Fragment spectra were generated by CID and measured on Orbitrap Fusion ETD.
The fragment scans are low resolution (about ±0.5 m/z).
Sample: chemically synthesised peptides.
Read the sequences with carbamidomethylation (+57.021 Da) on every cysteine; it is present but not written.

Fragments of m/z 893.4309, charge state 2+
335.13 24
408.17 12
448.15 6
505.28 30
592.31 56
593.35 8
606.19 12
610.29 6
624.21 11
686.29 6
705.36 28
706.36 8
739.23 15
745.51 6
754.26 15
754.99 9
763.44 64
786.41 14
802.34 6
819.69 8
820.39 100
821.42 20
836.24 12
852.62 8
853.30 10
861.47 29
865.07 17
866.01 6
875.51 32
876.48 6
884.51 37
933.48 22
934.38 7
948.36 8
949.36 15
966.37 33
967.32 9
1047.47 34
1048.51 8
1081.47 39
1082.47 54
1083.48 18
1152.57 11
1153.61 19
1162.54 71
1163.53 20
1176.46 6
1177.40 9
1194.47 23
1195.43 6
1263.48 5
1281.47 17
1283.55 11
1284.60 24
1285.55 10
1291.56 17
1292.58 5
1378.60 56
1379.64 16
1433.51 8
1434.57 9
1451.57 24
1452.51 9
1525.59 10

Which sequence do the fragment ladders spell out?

For the precursor at m/z 893.4309 in charge state 2+, the neutral mass is 1784.847 Da.

y series, C-terminal residue first, counted from water plus a proton (19.018):
y ion 335.13: +316.11 = maybe C(+57.02) + R; order not shown
y ion 448.15: +113.02 = L/I
y ion 505.28: +57.13 = G
y ion 592.31: +87.03 = S
y ion 705.36: +113.05 = L/I
y ion 820.39: +115.03 = D
y ion 933.48: +113.09 = L/I
y ion 1047.47: +113.99 = N
y ion 1162.54: +115.07 = D
y ion 1291.56: +129.02 = E
y ion 1378.60: +87.04 = S
y ion 1525.59: +146.99 = a mass that would fit F, or M(+15.99)
How far from the last y ion to MH+? 260.26 = maybe E + M, or F + L/I, or L/I + M(+15.99), or P + Y; order not shown

Reading from the N-terminal end, the b series starts at a proton (1.007):
b ion 408.17: +407.16 = residues not identified by this step
b ion 624.21: +216.04 = maybe D + T, or E + S; order not shown
b ion 739.23: +115.02 = D
b ion 853.30: +114.07 = N
b ion 966.37: +113.07 = L/I
b ion 1081.47: +115.10 = D
b ion 1194.47: +113.00 = L/I
b ion 1281.47: +87.00 = S
b ion 1451.57: +170.10 = maybe A + V, or G + L/I; order not shown
From the last b ion to the whole peptide (MH+ - H2O): 316.27 = maybe C(+57.02) + R; order not shown

These singly charged ions give only part of the sequence: <260.26><146.99>SEDNLDLSGL<316.11>. L stands for leucine or isoleucine, which have the same mass.

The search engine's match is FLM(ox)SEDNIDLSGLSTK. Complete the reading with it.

FL accounts for the 260.26 gap (calc. 260.152).
M(ox) accounts for the 146.99 gap (calc. 147.035).
STK accounts for the 316.11 gap (calc. 316.175).
Total: 1784.850 Da calculated, 1784.847 Da from the precursor.

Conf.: near certain, 99%
Annotation: 335.13 = y3, 408.17 = b3, 448.15 = y4, 505.28 = y5, 592.31 = y6, 593.35 = y6 isotope, 606.19 = b5-H2O, 624.21 = b5, 705.36 = y7, 706.36 = y7 isotope, 739.23 = b6, 754.26 = y14-H2O²⁺, 763.44 = y14²⁺, 802.34 = y8-H2O, 820.39 = y8, 821.42 = y8 isotope, 836.24 = b7-NH3, 853.30 = b7, 884.51 = precursor-H2O²⁺, 933.48 = y9, 934.38 = y9 isotope, 948.36 = b8-H2O, 949.36 = b8-NH3, 966.37 = b8, 967.32 = b8 isotope, 1047.47 = y10, 1048.51 = y10 isotope, 1081.47 = b9, 1162.54 = y11, 1163.53 = y11 isotope, 1176.46 = b10-H2O, 1177.40 = b10-NH3, 1194.47 = b10, 1195.43 = b10 isotope, 1263.48 = b11-H2O, 1281.47 = b11, 1291.56 = y12, 1292.58 = y12 isotope, 1378.60 = y13, 1379.64 = y13 isotope, 1433.51 = b13-H2O, 1434.57 = b13-NH3, 1451.57 = b13, 1452.51 = b13 isotope, 1525.59 = y14